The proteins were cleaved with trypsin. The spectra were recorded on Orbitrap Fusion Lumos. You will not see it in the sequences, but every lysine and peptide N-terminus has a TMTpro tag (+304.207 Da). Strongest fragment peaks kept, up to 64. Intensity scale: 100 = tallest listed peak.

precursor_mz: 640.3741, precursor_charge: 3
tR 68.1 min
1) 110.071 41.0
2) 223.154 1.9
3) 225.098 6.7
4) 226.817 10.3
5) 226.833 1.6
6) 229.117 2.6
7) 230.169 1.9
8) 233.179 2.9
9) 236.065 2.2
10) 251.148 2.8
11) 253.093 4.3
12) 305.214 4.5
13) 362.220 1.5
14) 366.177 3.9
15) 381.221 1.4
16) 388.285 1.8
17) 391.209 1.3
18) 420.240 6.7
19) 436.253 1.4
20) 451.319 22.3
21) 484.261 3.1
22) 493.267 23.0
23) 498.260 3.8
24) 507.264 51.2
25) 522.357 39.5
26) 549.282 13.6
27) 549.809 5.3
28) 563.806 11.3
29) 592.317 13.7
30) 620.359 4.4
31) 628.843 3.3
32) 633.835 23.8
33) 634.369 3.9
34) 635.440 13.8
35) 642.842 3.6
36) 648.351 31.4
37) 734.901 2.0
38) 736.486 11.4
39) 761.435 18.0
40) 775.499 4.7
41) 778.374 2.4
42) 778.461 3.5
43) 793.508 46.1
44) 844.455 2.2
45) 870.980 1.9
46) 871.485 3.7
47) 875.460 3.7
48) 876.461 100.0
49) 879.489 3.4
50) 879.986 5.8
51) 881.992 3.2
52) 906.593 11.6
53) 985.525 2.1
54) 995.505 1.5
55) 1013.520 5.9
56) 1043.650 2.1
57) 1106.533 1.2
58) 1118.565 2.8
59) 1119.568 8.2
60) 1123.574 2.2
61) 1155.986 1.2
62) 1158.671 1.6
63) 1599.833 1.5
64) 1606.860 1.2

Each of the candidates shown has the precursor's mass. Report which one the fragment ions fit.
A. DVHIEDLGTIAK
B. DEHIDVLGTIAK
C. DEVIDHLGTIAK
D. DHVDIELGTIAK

C - DEVIDHLGTIAK. The b and y ion matches total 13 for A, 14 for B, 19 for C and 13 for D.

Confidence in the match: firm, 99%
Fragment ions: 110.071 immonium H; 223.154 int(HL-CO); 225.098 int(DH-CO); 229.117 int(EV); 251.148 int(HL); 253.093 int(DH); 305.214 tag ion; 366.177 int(IDH); 420.240 b1; 451.319 y1; 498.260 b6-H2O^2+; 507.264 b6^2+; 522.357 y2; 549.282 b2; 563.806 b7^2+; 592.317 b8^2+; 620.359 a3; 633.835 b9-H2O^2+; 634.369 precursor-H2O^3+; 635.440 y3; 642.842 b9^2+; 648.351 b3; 734.901 b11^2+; 736.486 y4; 761.435 b4; 775.499 y5-H2O; 793.508 y5; 876.461 b5; 906.593 y6; 985.525 a6; 995.505 b6-H2O; 1013.520 b6; 1043.650 y7; 1158.671 y8